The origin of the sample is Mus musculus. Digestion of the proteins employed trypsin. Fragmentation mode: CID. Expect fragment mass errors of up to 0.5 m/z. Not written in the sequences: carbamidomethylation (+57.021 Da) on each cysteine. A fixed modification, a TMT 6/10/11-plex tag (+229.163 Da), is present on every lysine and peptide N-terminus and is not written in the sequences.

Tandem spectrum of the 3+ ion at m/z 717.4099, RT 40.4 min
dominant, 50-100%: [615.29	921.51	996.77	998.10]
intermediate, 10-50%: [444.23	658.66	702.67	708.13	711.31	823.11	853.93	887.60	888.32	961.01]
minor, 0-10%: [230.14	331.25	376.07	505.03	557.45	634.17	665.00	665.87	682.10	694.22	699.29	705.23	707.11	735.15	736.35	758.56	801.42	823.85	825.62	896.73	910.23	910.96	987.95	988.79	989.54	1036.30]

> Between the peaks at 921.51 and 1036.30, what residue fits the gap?
Observed difference: 114.79. Matching residue: aspartate (D). Residue mass: 115.03.

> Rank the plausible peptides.
TLPSKEDSVTEEK
P(correct): 99%

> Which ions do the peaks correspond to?
376.07 = y1, 444.23 = b2, 505.03 = y2, 615.29 = b7 2+, 634.17 = y3, 658.66 = b8 2+, 699.29 = b9-H2O 2+, 708.13 = b9 2+, 711.31 = precursor-H2O 3+, 735.15 = y4, 823.11 = b11 2+, 853.93 = y11 2+, 888.32 = b12 2+, 910.23 = y12 2+, 921.51 = y6, 1036.30 = y7

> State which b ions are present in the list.
b2, b7, b8, b9, b11 and b12.

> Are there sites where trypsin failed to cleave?
Total missed: 1 (after K5).